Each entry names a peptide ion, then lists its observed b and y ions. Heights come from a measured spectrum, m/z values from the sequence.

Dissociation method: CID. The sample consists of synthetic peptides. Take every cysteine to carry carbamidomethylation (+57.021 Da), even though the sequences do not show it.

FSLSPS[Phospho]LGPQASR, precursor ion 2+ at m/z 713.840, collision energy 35
1279.604 = 5 y12
1252.561 = 3 b12
1192.572 = 3 y11
1165.529 = 7 b11
1094.492 = 5 b10
1079.488 = 18 y10
992.456 = 100 y9
966.433 = 1 b9
895.403 = 33 y8
869.380 = 4 b8
812.359 = 2 b7
728.405 = 11 y7
640.306 = 10 y12++
615.321 = 62 y6
596.790 = 25 y11++
558.299 = 20 y5
540.248 = 16 y10++
532.277 = 5 b5
496.732 = 37 y9++
461.247 = 4 y4
448.205 = 18 y8++
435.224 = 47 b4
364.706 = 3 y7++
348.192 = 2 b3
333.188 = 7 y3
262.151 = 8 y2
235.108 = 8 b2

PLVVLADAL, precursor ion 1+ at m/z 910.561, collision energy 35
779.466 = 100 b8
708.429 = 62 b7
700.424 = 1 y7
601.356 = 6 y6
593.402 = 27 b6
522.365 = 15 b5
502.287 = 6 y5
409.281 = 10 b4
310.213 = 7 b3

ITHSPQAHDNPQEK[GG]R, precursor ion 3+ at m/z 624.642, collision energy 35
1101.507 = 5 b10
1000.481 = 7 y7
987.464 = 2 b9
885.454 = 17 y6
879.917 = 5 y14++
849.403 = 2 b14++
829.393 = 71 y13++
771.411 = 29 y5
760.864 = 71 y12++
735.378 = 5 b7
728.334 = 14 b13++
717.348 = 100 y11++
674.358 = 2 y4
668.821 = 5 y10++
664.341 = 5 b6
663.813 = 7 b12++
604.792 = 14 y9++
599.784 = 7 b11++
569.273 = 14 y8++
551.257 = 26 b10++
546.299 = 7 y3
500.744 = 5 y7++
494.236 = 14 b9++
443.230 = 5 y6++
439.230 = 12 b4
436.722 = 5 b8++
417.257 = 19 y2
386.209 = 17 y5++
352.198 = 10 b3
215.139 = 2 b2

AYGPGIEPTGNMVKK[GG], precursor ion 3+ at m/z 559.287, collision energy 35
988.524 = 1 y8
802.909 = 3 y14++
790.424 = 1 y6
733.403 = 2 y5
721.377 = 100 y13++
708.353 = 1 b14++
692.866 = 31 y12++
688.330 = 4 b7
644.340 = 2 y11++
619.360 = 2 y4
615.829 = 2 y10++
494.766 = 13 y8++
488.319 = 35 y3
446.203 = 4 b5
395.716 = 3 y6++
389.182 = 4 b4
367.205 = 1 y5++
292.129 = 5 b3
235.108 = 10 b2

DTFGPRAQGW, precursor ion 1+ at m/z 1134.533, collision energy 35
1019.506 = 100 y9
930.443 = 3 b9
918.458 = 3 y8
771.390 = 3 y7
745.363 = 2 b7
714.368 = 3 y6
674.326 = 3 b6